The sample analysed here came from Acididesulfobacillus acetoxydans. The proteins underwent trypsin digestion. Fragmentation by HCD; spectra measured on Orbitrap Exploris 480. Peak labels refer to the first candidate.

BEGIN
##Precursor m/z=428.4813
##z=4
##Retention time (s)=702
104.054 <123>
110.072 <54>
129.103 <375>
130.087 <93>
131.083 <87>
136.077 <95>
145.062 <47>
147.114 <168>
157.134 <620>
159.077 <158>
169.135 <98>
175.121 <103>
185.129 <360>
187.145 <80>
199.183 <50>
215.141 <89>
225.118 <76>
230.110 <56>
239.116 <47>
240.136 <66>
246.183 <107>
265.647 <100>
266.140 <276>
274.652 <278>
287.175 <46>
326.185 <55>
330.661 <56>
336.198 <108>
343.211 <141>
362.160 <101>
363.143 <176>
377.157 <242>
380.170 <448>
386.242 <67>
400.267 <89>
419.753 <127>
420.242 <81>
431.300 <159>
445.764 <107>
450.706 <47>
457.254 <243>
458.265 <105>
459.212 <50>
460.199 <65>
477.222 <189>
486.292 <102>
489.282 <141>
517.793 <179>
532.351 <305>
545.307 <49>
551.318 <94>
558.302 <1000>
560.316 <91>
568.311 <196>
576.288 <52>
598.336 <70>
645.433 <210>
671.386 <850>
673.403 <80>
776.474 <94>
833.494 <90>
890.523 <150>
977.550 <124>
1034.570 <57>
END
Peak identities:
147.114	y1 +K
246.183	y2 +V
431.300	y4 +GK
532.351	y5 +T
645.433	y6 +L
776.474	y7 +M
833.494	y8 +G
890.523	y9 +G
445.764	y9^2
977.550	y10 +S
489.282	y10^2
1034.570	y11 +G
517.793	y11^2
568.311	y12^2 +T
380.170	b3 +QHN
477.222	b4 +P
239.116	b4^2
576.288	b5 +V
129.103	y1-H2O
130.087	y1-NH3
362.160	b3-H2O
363.143	b3-NH3
459.212	b4-H2O
460.199	b4-NH3
230.110	b4-H2O^2
330.661	b6-NH3^2
287.175	internal TGK
386.242	internal TGKV
104.054	immonium M
110.072	immonium H
Proposed peptides:
1. QHNPVTGSGGMLTGKVK: 99%
Modified residues: none; Elemental formula: C72H123N23O23S; Precursor error: +4.6 ppm; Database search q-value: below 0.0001; From protein: L-erythro-3,5-diaminohexanoate dehydrogenase (DEACI_2072, A0A8S0XBM3); Residues: 80-96; Precursor neutral mass: 1709.896 Da